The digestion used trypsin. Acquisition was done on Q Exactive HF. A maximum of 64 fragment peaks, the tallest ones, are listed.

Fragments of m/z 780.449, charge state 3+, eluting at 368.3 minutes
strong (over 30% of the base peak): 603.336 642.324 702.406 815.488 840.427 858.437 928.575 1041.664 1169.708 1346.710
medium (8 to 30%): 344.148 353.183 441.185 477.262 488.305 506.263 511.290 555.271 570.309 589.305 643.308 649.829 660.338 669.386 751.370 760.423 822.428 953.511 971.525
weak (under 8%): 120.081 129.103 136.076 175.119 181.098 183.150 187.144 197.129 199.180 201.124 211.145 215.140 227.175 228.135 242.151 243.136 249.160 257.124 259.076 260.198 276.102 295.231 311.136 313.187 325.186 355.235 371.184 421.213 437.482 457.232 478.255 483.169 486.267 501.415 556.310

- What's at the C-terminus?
  Residue: lysine (K).

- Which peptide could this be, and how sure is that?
  * QM[Oxidation]LSIAPTLAQQLLLVDEVLK	0.99

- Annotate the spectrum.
    129.103 y1-H2O
  187.144 int. TL-CO
  197.129 int. TL-H2O
  199.180 int. LL-CO
  201.124 int. LS
  215.140 int. TL
  227.175 int. LL
  242.151 int. QL
  257.124 int. QQ
  259.076 b2-NH3
  260.198 y2
  276.102 b2
  313.187 int. LAQ
  325.186 b3-CH4SO
  344.148 int. VDE
  355.235 int. QLL
  457.232 int. LVDE
  488.305 y4
  511.290 int. PTLAQ
  589.305 b5
  603.336 y5
  642.324 b6-H2O
  643.308 b6-NH3
  660.338 b6
  702.406 y6
  815.488 y7
  840.427 b8-H2O
  858.437 b8
  928.575 y8
  953.511 b9-H2O
  971.525 b9
  1041.664 y9
  1169.708 y10